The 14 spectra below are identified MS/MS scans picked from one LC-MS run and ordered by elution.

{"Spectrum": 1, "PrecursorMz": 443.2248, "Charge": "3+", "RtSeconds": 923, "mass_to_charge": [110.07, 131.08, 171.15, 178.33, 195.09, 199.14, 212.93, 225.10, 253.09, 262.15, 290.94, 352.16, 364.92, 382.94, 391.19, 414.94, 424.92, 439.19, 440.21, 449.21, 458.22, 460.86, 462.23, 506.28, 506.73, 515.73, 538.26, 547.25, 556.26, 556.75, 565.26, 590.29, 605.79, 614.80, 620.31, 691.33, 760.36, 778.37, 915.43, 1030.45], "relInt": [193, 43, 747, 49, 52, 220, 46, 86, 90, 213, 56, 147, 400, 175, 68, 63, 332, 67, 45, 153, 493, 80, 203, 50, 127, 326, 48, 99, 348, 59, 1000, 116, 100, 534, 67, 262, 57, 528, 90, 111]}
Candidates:
1. VVVDHSTQAESR 0.99
Ions assigned:
110.07 → imm H
171.15 → a2
199.14 → b2
225.10 → internal HS
253.09 → internal DH
262.15 → y2
352.16 → internal VDH
391.19 → y3
439.19 → internal VDHS
449.21 → y8-H2O²⁺
458.22 → y8²⁺
462.23 → y4
506.73 → y9-H2O²⁺
515.73 → y9²⁺
556.26 → y10-H2O²⁺
556.75 → y10-NH3²⁺
565.26 → y10²⁺
590.29 → y5
605.79 → y11-H2O²⁺
614.80 → y11²⁺
691.33 → y6
760.36 → y7-H2O
778.37 → y7
915.43 → y8
1030.45 → y9

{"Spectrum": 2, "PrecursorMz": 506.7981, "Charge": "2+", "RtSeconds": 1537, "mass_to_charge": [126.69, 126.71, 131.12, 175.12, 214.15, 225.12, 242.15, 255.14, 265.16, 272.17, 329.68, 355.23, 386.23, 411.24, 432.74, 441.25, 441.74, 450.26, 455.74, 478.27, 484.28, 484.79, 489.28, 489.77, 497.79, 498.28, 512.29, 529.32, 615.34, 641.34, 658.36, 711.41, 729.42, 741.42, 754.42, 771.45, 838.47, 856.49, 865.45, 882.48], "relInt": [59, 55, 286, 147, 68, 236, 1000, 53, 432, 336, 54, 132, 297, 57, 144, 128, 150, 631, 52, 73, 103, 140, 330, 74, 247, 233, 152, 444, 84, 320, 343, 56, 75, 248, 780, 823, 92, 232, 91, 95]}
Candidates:
1. LQIETRPR 0.99
Ions assigned:
175.12 → y1
214.15 → a2
225.12 → b2-NH3
242.15 → b2
255.14 → y2-NH3
265.16 → y4²⁺
272.17 → y2
329.68 → y5²⁺
355.23 → b3
386.23 → y6²⁺
411.24 → y3-NH3
441.25 → y7-H2O²⁺
441.74 → y7-NH3²⁺
450.26 → y7²⁺
484.28 → b4
497.79 → precursor-H2O²⁺
498.28 → precursor-NH3²⁺
512.29 → y4-NH3
529.32 → y4
641.34 → y5-NH3
658.36 → y5
741.42 → b6
754.42 → y6-NH3
771.45 → y6
838.47 → b7
882.48 → y7-NH3

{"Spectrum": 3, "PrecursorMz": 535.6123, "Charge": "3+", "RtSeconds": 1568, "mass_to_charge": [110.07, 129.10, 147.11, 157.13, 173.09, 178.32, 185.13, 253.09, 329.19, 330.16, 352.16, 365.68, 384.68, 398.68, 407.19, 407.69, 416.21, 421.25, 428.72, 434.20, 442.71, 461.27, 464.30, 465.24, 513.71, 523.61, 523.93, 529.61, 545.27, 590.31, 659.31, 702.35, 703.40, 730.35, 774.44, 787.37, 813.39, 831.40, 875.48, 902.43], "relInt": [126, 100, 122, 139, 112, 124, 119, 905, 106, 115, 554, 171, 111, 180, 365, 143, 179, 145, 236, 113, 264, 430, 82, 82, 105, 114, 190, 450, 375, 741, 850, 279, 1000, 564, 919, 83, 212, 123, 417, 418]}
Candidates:
1. RATSENATALEGGTVK 0.99
Ions assigned:
129.10 → y1-H2O
147.11 → y1
157.13 → internal AL-CO
173.09 → internal AT
185.13 → internal AL
329.19 → b3
330.16 → b6²⁺
365.68 → b7²⁺
407.19 → b8-H2O²⁺
407.69 → b8-NH3²⁺
442.71 → b9-H2O²⁺
461.27 → y5
529.61 → precursor-H2O³⁺
545.27 → b5
590.31 → y6
659.31 → b6
702.35 → a7
703.40 → y7
730.35 → b7
774.44 → y8
813.39 → b8-H2O
831.40 → b8
875.48 → y9
902.43 → b9

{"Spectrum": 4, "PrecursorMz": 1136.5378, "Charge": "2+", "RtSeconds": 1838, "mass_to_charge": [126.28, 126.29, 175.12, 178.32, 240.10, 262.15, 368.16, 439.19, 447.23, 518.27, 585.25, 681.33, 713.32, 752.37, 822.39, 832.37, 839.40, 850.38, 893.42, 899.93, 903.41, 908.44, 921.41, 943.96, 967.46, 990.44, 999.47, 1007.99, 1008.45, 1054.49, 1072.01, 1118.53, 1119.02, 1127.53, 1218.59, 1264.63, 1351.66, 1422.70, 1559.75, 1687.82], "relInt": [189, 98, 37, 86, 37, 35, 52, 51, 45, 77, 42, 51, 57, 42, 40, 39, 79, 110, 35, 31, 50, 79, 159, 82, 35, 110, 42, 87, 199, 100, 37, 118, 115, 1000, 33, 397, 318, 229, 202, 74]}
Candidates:
1. EQQAQQHASPLSQSAYANASR 0.99
Ions assigned:
175.12 → y1
240.10 → b2-H2O
262.15 → y2
368.16 → b3-H2O
439.19 → b4-H2O
447.23 → y4
518.27 → y5
585.25 → b5
681.33 → y6
713.32 → b6
752.37 → y7
822.39 → a7
832.37 → b7-H2O
839.40 → y8
850.38 → b7
893.42 → a8
899.93 → y17-NH3²⁺
903.41 → b8-H2O
908.44 → y17²⁺
921.41 → b8
943.96 → y18²⁺
967.46 → y9
990.44 → b9-H2O
999.47 → y19-NH3²⁺
1007.99 → y19²⁺
1008.45 → b9
1054.49 → y10
1072.01 → y20²⁺
1127.53 → precursor-H2O²⁺
1218.59 → b11
1264.63 → y12
1351.66 → y13
1422.70 → y14
1559.75 → y15
1687.82 → y16

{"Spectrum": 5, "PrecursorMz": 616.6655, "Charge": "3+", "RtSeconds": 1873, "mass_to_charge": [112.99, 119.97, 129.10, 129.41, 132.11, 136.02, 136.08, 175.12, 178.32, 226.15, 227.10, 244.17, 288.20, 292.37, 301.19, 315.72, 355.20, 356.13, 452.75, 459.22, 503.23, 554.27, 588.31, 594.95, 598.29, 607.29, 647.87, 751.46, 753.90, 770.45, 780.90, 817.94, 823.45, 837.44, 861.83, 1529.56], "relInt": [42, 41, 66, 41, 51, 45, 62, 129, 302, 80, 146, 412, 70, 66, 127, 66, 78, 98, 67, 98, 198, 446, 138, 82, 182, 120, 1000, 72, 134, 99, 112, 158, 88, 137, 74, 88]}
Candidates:
1. GRGAPDSPSPRPGSVAALR 0.90
Ions assigned:
175.12 → y1
288.20 → y2
554.27 → b6
647.87 → y13²⁺
753.90 → y15²⁺
770.45 → y8
780.90 → b17²⁺
817.94 → y17²⁺
837.44 → b18²⁺

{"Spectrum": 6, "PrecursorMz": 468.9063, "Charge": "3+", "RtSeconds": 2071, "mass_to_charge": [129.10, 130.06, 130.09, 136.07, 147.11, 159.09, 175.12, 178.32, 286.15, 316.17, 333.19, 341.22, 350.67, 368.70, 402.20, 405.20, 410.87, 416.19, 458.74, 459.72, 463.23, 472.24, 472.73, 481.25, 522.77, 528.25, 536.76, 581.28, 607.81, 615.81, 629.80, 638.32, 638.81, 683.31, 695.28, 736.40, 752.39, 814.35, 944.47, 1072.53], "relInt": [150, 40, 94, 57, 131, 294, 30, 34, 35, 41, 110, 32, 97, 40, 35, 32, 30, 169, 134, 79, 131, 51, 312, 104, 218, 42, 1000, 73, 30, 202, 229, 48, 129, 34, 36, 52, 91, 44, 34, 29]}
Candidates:
1. RREEEMIQWK 0.99
Ions assigned:
129.10 → y1-H2O
130.09 → y1-NH3
147.11 → y1
159.09 → imm W
286.15 → b4²⁺
316.17 → y2-NH3
333.19 → y2
350.67 → b5²⁺
416.19 → b6²⁺
463.23 → precursor-NH3³⁺
472.73 → b7²⁺
528.25 → b8-NH3²⁺
536.76 → b8²⁺
615.81 → y9-H2O²⁺
629.80 → b9²⁺
683.31 → b5-NH3
814.35 → b6-NH3
944.47 → b7
1072.53 → b8

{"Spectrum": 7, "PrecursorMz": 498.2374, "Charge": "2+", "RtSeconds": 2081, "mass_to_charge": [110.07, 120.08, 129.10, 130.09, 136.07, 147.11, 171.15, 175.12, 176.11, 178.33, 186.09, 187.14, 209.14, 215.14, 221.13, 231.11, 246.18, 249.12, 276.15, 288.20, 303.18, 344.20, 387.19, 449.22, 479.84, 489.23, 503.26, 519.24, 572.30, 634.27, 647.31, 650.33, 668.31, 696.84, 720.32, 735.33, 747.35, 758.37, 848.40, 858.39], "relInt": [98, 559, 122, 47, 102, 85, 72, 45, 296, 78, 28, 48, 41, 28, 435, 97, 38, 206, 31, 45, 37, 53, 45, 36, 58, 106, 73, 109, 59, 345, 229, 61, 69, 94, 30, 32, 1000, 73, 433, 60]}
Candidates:
1. FTLDDQEK 0.99
Ions assigned:
120.08 → imm F
129.10 → y1-H2O
130.09 → y1-NH3
147.11 → y1
187.14 → internal TL-CO
215.14 → internal TL
221.13 → a2
231.11 → b2-H2O
249.12 → b2
276.15 → y2
344.20 → b3-H2O
387.19 → y3-NH3
489.23 → precursor-H2O²⁺
519.24 → y4
634.27 → y5
720.32 → b6
747.35 → y6
848.40 → y7

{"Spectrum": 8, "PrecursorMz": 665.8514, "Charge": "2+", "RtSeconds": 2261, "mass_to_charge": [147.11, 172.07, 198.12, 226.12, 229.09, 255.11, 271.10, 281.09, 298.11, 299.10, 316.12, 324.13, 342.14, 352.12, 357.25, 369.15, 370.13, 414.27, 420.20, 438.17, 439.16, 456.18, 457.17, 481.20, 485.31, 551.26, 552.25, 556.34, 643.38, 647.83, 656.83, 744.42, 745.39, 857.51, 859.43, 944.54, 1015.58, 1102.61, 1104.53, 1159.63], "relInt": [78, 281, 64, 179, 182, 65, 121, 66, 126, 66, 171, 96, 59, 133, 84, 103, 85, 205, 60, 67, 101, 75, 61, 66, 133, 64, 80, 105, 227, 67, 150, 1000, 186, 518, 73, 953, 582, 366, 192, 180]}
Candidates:
1. NGGSASITSAAGPIK 0.99
Ions assigned:
147.11 → y1
172.07 → b2
226.12 → internal AGP
229.09 → b3
298.11 → b4-H2O
299.10 → b4-NH3
316.12 → b4
357.25 → y3
369.15 → b5-H2O
370.13 → b5-NH3
414.27 → y4
456.18 → b6-H2O
457.17 → b6-NH3
485.31 → y5
556.34 → y6
643.38 → y7
744.42 → y8
857.51 → y9
944.54 → y10
1015.58 → y11
1102.61 → y12
1159.63 → y13

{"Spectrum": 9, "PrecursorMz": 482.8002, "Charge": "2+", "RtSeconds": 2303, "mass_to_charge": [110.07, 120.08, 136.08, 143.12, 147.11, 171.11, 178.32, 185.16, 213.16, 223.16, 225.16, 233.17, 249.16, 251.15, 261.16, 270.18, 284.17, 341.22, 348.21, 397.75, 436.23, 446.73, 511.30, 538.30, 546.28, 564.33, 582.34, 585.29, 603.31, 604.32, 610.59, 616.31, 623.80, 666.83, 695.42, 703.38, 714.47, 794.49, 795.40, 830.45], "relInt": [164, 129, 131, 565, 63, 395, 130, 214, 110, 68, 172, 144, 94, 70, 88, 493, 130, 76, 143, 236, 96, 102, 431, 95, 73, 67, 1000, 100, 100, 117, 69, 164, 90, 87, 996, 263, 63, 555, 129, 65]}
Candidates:
1. GIVIAGGLHK 0.99
Ions assigned:
110.07 → imm H
143.12 → a2
147.11 → y1
171.11 → b2
185.16 → internal IV-CO
213.16 → internal IV
223.16 → internal LH-CO
251.15 → internal LH
270.18 → b3
284.17 → y2
341.22 → internal VIAG
348.21 → y7²⁺
397.75 → y8²⁺
511.30 → y5
582.34 → y6
695.42 → y7
794.49 → y8

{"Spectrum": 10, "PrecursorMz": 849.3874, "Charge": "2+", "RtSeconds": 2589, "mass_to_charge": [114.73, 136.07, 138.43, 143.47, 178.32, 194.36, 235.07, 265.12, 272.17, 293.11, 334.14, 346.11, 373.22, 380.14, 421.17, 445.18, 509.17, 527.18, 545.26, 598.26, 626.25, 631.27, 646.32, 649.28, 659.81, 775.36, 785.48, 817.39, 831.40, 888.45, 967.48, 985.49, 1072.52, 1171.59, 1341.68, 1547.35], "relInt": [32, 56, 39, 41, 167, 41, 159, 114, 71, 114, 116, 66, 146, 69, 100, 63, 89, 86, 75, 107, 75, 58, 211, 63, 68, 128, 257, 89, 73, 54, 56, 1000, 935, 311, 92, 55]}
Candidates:
1. YESM(ox)VSPLETGDTPR 0.99
Ions assigned:
136.07 → imm Y
235.07 → internal SM(ox)
265.12 → a2
272.17 → y2
293.11 → b2
334.14 → internal SM(ox)V
373.22 → y3
380.14 → b3
421.17 → internal SM(ox)VS
509.17 → b4-H2O
527.18 → b4
545.26 → y5
598.26 → a5
626.25 → b5
646.32 → y6
649.28 → b6-CH4SO
659.81 → y12²⁺
775.36 → y7
817.39 → precursor-CH4SO²⁺
888.45 → y8
967.48 → y9-H2O
985.49 → y9
1072.52 → y10
1171.59 → y11

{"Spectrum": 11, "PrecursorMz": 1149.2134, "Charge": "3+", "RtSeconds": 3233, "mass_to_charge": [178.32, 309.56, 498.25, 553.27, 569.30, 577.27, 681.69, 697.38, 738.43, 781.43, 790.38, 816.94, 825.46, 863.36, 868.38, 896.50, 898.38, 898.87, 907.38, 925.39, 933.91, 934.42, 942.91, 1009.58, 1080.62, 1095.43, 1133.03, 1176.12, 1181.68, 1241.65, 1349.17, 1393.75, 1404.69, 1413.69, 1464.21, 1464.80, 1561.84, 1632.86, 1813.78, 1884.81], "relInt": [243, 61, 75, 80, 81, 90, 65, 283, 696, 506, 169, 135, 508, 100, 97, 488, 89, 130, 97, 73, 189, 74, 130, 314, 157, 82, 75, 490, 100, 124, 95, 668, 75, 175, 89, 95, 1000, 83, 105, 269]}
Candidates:
1. TDTSNTENTMPAEHAAAAAPAPDTALASPAPQVAR 0.90
Ions assigned:
498.25 → internal PDTAL
569.30 → internal PDTALA
577.27 → internal PAEHAA
697.38 → y14²⁺
738.43 → y7
781.43 → y16²⁺
816.94 → y17²⁺
825.46 → y8
863.36 → b17-NH3²⁺
896.50 → y9
898.38 → b18-H2O²⁺
898.87 → b18-NH3²⁺
907.38 → b18²⁺
933.91 → b19-H2O²⁺
942.91 → b19²⁺
1009.58 → y10
1080.62 → y11
1095.43 → b10
1176.12 → y25²⁺
1181.68 → y12
1241.65 → y26²⁺
1349.17 → y28²⁺
1393.75 → y14
1404.69 → y29-H2O²⁺
1413.69 → y29²⁺
1464.21 → y30²⁺
1464.80 → y15
1561.84 → y16
1632.86 → y17
1813.78 → b18
1884.81 → b19

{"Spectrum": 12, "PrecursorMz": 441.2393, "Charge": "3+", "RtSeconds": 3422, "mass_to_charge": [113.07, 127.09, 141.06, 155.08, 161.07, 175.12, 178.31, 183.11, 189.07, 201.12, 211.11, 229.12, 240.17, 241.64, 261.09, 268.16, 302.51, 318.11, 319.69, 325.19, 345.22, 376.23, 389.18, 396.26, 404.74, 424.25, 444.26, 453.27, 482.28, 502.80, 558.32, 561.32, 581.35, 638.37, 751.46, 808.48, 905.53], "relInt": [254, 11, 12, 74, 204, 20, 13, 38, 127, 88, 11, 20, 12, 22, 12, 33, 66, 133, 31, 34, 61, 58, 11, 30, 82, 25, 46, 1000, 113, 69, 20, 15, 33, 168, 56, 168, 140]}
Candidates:
1. GMEVPGLGVHGLR 0.99
Ions assigned:
127.09 → internal PG-CO
155.08 → internal PG
161.07 → a2
175.12 → y1
189.07 → b2
201.12 → internal EV-CO
211.11 → internal EV-H2O
229.12 → internal EV
241.64 → y4²⁺
261.09 → internal ME
268.16 → internal PGL
318.11 → b3
319.69 → y6²⁺
325.19 → internal PGLG
345.22 → y3
376.23 → y7²⁺
404.74 → y8²⁺
424.25 → internal PGLGV
453.27 → y9²⁺
482.28 → y4
502.80 → y10²⁺
558.32 → y11-H2O²⁺
561.32 → internal PGLGVH
581.35 → y5
638.37 → y6
751.46 → y7
808.48 → y8
905.53 → y9

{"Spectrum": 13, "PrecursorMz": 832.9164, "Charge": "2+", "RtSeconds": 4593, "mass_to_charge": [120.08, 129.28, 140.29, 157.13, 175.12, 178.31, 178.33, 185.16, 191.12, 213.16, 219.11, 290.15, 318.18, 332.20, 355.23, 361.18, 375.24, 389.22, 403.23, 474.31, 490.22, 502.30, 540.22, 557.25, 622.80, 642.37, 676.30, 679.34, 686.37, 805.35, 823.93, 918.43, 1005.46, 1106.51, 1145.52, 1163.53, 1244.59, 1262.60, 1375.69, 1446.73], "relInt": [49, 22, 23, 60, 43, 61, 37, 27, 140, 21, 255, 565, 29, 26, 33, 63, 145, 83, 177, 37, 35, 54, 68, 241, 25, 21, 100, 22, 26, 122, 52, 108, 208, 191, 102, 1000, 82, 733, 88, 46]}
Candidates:
1. AFAIVGTSIEWEGER 0.99
Ions assigned:
120.08 → imm F
175.12 → y1
185.16 → internal IV-CO
191.12 → a2
213.16 → internal IV
219.11 → b2
290.15 → b3
332.20 → internal FAI
361.18 → y3
375.24 → a4
403.23 → b4
474.31 → a5
490.22 → y4
502.30 → b5
622.80 → y11-H2O²⁺
676.30 → y5
679.34 → y12-H2O²⁺
805.35 → y6
918.43 → y7
1005.46 → y8
1106.51 → y9
1145.52 → y10-H2O
1163.53 → y10
1244.59 → y11-H2O
1262.60 → y11
1375.69 → y12
1446.73 → y13

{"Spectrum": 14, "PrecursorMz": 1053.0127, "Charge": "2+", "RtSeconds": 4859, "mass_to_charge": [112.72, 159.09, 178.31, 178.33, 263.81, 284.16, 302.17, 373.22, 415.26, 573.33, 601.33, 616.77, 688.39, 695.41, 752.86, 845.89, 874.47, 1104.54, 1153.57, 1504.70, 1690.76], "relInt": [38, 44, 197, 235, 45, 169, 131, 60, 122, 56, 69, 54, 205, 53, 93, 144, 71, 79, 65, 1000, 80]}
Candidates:
1. STLLWPSSEDDSVPAFTPR 0.90
Ions assigned:
159.09 → imm W
284.16 → b3-H2O
302.17 → b3
373.22 → y3
415.26 → b4
573.33 → y5-H2O
601.33 → b5
688.39 → y6
752.86 → y14²⁺
845.89 → y15²⁺
874.47 → y8
1104.54 → y10
1504.70 → y14
1690.76 → y15

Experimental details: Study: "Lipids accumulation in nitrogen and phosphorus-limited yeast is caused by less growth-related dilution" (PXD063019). The study covers Yarrowia lipolytica and Rhodotorula toruloides. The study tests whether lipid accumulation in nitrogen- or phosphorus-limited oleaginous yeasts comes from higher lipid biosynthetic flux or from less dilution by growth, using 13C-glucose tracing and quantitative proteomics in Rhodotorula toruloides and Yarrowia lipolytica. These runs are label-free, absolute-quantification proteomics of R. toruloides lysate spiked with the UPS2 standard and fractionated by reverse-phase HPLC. Sample conditions: strain: IFO0880; material: cells; method: label-free data-dependent acquisition, Orbitrap Fusion Lumos. The digestion used trypsin. Peptide fragmentation: HCD.